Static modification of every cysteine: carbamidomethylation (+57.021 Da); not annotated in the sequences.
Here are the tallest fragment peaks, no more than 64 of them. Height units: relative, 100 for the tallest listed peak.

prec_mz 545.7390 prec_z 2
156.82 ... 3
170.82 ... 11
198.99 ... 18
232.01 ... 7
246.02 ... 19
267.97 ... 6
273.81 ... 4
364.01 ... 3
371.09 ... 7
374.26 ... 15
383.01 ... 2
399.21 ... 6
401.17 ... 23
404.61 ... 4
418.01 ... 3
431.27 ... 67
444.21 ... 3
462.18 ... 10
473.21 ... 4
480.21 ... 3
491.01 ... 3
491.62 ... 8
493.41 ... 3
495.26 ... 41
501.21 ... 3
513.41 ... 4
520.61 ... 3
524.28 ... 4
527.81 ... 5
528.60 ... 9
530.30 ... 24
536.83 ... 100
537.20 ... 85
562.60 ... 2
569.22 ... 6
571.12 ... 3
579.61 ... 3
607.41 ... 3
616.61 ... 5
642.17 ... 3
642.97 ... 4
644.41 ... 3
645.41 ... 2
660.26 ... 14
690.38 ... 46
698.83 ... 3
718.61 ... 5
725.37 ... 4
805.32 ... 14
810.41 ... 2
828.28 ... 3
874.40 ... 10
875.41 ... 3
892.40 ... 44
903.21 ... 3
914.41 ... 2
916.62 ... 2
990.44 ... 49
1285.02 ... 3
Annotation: y2 +AR at 246.02 | y3 +Q at 374.26 | y4 +G at 431.27 | y5 +V at 530.30 | y6 +C at 690.38 | y7 +D at 805.32 | y8 +S at 892.40 | y9 2+ +P at 495.26 | b2 +TP at 198.99 | b4 +SD at 401.17 | b6 +CV at 660.26 | y8-H2O at 874.40 | b6-H2O at 642.17 | b8-NH3 at 828.28 | p-H2O 2+ at 536.83
Potential peptides:
  TPSDCVGQAR	very strong, 99%
Theoretical neutral mass: 1089.4873 Da
Precursor error: -21.9 ppm
Bonds covered: 8 of 9
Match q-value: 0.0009
Precursor neutral mass: 1089.463 Da

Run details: Sample species: Desulfonema magnum str. Montpellier. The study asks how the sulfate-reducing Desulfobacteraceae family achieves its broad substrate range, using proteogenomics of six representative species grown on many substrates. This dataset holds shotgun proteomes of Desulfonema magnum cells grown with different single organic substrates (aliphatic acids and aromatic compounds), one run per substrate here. Experimental condition: material: cells; medium: 4-hydroxybenzoate; extract: whole-cell lysate, in-solution tryptic digest (shotgun). Protease: trypsin. Spectra were acquired on Bruker Daltonics amaZon series. Fragment m/z values are accurate only to about 0.5.